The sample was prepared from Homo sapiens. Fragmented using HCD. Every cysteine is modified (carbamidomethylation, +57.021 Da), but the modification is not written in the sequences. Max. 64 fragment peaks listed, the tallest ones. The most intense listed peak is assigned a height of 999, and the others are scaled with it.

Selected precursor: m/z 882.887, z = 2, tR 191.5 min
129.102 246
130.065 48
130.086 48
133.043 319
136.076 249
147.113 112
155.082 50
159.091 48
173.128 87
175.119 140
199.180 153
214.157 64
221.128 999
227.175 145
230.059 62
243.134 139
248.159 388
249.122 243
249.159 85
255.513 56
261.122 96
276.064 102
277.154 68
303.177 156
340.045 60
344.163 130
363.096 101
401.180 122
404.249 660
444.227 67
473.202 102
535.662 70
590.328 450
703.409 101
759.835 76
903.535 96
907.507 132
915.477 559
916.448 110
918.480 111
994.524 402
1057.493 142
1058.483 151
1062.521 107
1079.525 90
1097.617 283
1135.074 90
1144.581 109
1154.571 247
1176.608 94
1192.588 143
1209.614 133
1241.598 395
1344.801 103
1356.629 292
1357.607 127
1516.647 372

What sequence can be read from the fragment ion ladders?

At charge 2+, a precursor m/z of 882.887 gives a neutral mass of 1763.759 Da.

y ladder, read from the C-terminal end, beginning with water plus a proton (19.018):
y1 147.113: +128.095 = K
y2 248.159: +101.046 = T
y ion 404.249: +156.090 = a gap that may be R, or G + V (this step gives no order)
y ion 590.328: +186.079 = W
y ion 703.409: +113.081 = L/I
y ion 907.507: +204.098 = a gap that may be F + G (this step gives no order)
y ion 994.524: +87.017 = S
y ion 1154.571: +160.047 = C(+57.02)
y ion 1241.598: +87.027 = S
y ion 1356.629: +115.031 = D
y ion 1516.647: +160.018 = C(+57.02)
Gap from the last y ion to MH+: 248.12 = a gap that may be F + T (this step gives no order)

Putting the steps together: <gap 248.12>CDSCS<gap 204.098>LW<gap 156.090>TK. This is not a full sequence. L is written for L/I.

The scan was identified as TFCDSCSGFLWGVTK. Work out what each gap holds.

248.12 = TF (calculated 248.116)
204.098 = GF (calculated 204.090)
156.090 = GV (calculated 156.090)
Whole peptide: calculated 1763.765 Da, measured 1763.759.

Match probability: 0.99
Peak annotations: a_2 = 221.128 | y_4 = 404.249 | y_5 = 590.328 | y_9 = 994.524 | y_11 = 1241.598 | y_2 = 248.159 | y_13 = 1516.647 | immonium C(cam) = 133.043 | y_12 = 1356.629 | y_10 = 1154.571 | y_1-18 = 129.102 | b_2 = 249.122 | y_8 = 907.507 | y_1 = 147.113 | internal-CD = 276.064 | internal-CDS = 363.096 | y_6 = 703.409 | immonium W = 159.091 | y_1-17 = 130.086